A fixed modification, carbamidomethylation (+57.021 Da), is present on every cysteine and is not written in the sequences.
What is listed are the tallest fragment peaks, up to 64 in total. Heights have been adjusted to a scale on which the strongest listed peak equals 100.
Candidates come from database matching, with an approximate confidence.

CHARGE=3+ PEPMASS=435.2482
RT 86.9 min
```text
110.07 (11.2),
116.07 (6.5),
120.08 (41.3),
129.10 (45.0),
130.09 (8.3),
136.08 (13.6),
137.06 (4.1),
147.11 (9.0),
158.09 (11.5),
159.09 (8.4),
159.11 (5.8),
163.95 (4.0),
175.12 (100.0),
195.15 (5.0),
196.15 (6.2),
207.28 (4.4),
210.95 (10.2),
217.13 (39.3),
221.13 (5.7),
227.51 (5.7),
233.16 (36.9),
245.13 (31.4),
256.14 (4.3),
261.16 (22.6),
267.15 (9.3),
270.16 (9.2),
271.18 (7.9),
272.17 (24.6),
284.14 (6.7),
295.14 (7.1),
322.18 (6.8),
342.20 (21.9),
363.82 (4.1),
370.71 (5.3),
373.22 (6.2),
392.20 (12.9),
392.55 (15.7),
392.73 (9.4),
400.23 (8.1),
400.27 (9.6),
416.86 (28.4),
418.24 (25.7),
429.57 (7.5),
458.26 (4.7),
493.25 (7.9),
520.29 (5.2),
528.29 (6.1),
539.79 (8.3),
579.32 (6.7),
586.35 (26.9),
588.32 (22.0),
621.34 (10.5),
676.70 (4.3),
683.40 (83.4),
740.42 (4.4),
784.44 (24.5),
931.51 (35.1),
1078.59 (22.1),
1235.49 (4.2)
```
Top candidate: KPFFTPWKPR (confidence 0.99)
Elemental formula: C66H94N16O12
Matched intensity: 66%
Bonds covered: 9 of 9
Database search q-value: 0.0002
Protein: Small ribosomal subunit protein uS4m (NAM9, P27929)
Organism: Saccharomyces cerevisiae
Measured neutral mass: 1302.723 Da
Fragment matches:
ion	m/z
imm(F)	120.08
y(1)-NH3	158.09
imm(W)	159.09
y(1)	175.12
internal-PF-CO	217.13
internal-PF	245.13
internal-PW-CO	256.14
internal-FF-CO	267.15
y(2)	272.17
internal-PW	284.14
internal-FF	295.14
y(5) 2+	342.20
b(3)	373.22
internal-PFF	392.20
y(9) 3+	392.55
y(6) 2+	392.73
y(3)	400.27
parent-NH3 3+	429.57
internal-PFFT	493.25
b(4)	520.29
y(8) 2+	539.79
y(9)-H2O 2+	579.32
y(4)	586.35
y(9) 2+	588.32
b(5)	621.34
y(5)	683.40
y(6)	784.44
y(7)	931.51
y(8)	1078.59

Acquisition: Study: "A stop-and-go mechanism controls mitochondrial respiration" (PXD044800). Species: Saccharomyces cerevisiae. Sample details: material: mitochondria. Cleavage enzyme: trypsin. The instrument in this experiment was Orbitrap Exploris 480.